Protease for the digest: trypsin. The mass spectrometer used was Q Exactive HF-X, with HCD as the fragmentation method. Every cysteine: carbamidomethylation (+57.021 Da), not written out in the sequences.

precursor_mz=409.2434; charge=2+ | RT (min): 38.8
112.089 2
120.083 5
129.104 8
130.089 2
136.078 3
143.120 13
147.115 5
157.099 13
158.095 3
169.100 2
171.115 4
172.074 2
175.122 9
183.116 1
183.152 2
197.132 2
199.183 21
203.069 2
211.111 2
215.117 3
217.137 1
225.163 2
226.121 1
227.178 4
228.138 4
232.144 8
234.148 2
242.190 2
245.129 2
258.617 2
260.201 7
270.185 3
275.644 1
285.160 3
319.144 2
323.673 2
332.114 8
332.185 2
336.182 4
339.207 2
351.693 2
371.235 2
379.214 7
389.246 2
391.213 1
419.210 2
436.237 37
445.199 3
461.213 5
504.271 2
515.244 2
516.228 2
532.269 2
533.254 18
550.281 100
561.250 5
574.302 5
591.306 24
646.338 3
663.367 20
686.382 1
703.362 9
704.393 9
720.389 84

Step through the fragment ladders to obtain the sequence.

For the precursor at m/z 409.2434 in charge state 2+, the neutral mass is 816.472 Da.

y series, reading in from the C-terminus, initial value water plus a proton (19.018):
y1 147.115: +128.097 = K
y2 260.201: +113.086 = L/I
y3 389.246: +129.045 = E
y4 504.271: +115.025 = D
y5 591.306: +87.035 = S
y6 704.393: +113.087 = L/I
Step from the last y ion to MH+: 113.09 = L/I

The peptide that matches is LLSDELK, with a calculated mass of 816.459 Da. The masses do not tell L from I, so that choice is not read from the ladders.

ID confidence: very high
What each peak is: 129.104: y1-H2O; 130.089: y1-NH3; 147.115: y1; 199.183: a2; 227.178: b2; 242.190: y2-H2O; 260.201: y2; 371.235: y3-H2O; 389.246: y3; 504.271: y4; 591.306: y5; 686.382: y6-H2O; 704.393: y6
Probable second peptide in the scan: VGINGFGR (2+), giving 157.099: b2; 175.122: y1; 232.144: y2; 270.185: b3; 379.214: y3; 436.237: y4; 550.281: y5; 663.367: y6; 720.389: y7